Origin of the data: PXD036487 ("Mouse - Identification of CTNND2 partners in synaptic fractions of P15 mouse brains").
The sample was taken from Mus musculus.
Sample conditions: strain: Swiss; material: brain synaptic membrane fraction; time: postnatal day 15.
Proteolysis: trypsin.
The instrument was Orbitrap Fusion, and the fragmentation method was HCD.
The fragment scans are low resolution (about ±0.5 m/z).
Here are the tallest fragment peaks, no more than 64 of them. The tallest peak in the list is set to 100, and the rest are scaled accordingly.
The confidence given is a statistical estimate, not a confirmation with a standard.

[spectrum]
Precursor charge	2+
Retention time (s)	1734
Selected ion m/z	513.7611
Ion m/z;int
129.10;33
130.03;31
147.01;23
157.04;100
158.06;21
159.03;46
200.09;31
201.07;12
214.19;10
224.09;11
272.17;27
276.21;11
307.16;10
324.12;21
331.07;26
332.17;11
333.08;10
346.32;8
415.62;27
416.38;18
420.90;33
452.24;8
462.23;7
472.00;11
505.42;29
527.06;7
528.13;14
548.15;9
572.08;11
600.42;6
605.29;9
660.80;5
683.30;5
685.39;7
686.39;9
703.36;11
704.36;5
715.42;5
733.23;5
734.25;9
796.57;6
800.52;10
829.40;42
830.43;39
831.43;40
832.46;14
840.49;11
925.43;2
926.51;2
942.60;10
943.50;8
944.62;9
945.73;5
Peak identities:
| m/z | ion |
|---|---|
| 147.01 | y1+ |
| 276.21 | y2+ |
| 462.23 | y3+ |
| 703.36 | y5+ |
| 840.49 | y6+ |
| 420.90 | y6++ |
| 324.12 | b2+ |
| 452.24 | b3+ |
| 129.10 | y1-H2O+ |
| 685.39 | y5-H2O+ |
| 686.39 | y5-NH3+ |
| 548.15 | b4-NH3+ |
| 733.23 | b5-H2O+ |
| 734.25 | b5-NH3+ |
| 704.36 | y5+ isotope |
Possible sequences:
#1 WHQLWEK	secure
Mass error: -0.6 ppm
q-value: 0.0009
Protein: Myotubularin-related protein 13 (Sbf2, E9PXF8)
Residues the ladder does not order: none